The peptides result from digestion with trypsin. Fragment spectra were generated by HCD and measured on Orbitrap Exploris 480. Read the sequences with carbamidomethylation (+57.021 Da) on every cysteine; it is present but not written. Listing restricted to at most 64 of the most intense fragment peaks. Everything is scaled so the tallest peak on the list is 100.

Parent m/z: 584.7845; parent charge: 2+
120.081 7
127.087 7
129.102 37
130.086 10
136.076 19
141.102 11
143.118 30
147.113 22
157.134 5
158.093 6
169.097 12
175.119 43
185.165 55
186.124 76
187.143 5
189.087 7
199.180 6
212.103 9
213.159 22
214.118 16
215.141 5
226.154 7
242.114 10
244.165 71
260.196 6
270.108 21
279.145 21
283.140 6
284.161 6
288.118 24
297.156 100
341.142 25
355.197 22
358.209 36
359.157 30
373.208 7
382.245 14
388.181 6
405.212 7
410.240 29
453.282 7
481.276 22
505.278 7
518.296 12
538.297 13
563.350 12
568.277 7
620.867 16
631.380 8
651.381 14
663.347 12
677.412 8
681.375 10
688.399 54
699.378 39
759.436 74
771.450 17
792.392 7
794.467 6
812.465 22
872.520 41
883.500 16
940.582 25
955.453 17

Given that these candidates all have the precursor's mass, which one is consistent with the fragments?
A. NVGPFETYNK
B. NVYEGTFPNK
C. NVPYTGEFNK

The answer is B.

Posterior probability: 95%
Fragment ions:
ion	m/z
F immonium	120.081
y1-H2O+	129.102
y1-NH3+	130.086
Y immonium	136.076
y1+	147.113
a2+	186.124
b2+	214.118
y3+	358.209
y7-NH3++	388.181
y4+	505.278
y6+	663.347
y7+	792.392
y8+	955.453